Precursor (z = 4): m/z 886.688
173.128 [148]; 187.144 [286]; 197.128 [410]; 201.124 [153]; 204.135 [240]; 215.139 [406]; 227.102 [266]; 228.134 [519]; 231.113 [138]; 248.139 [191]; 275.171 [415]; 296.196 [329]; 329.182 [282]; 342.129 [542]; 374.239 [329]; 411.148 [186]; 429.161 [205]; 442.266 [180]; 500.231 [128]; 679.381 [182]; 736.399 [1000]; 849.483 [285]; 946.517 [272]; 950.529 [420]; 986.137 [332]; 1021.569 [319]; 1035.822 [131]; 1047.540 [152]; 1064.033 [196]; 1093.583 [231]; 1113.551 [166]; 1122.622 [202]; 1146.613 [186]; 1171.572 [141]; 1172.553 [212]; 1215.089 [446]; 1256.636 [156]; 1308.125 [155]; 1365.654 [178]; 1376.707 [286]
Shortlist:
1. ITVQFPEDSVSDVTQNHFDKYFSGSELVVAGK [high]
Mods: none | Calculated mass: 3542.7205 Da | Explained intensity: 47% | Cleavages seen: 10 of 31 | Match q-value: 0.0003 | Observed mass: 3542.723 Da | Stretches of unproven order: I1-T2, V3-Q4, F5-D12, T14-K20, S23-V28, G31-K32
Identified fragments: 342.129 [internal PED], 228.134 [internal VAG], 275.171 [y3], 197.128 [b2-H2O], 215.139 [b2], 296.196 [b3-H2O], 374.239 [y4], 187.144 [a2], 329.182 [internal TVQ], 946.517 [y10], 204.135 [y2], 1093.583 [y11], 429.161 [internal PEDS], 1064.033 [y19(2+)], 442.266 [b4], 1113.551 [y20(2+)], 1256.636 [y12]

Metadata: The sample under study is from Salmo salar. Sample details: material: blood plasma. Enzyme: trypsin. Instrument = Q Exactive.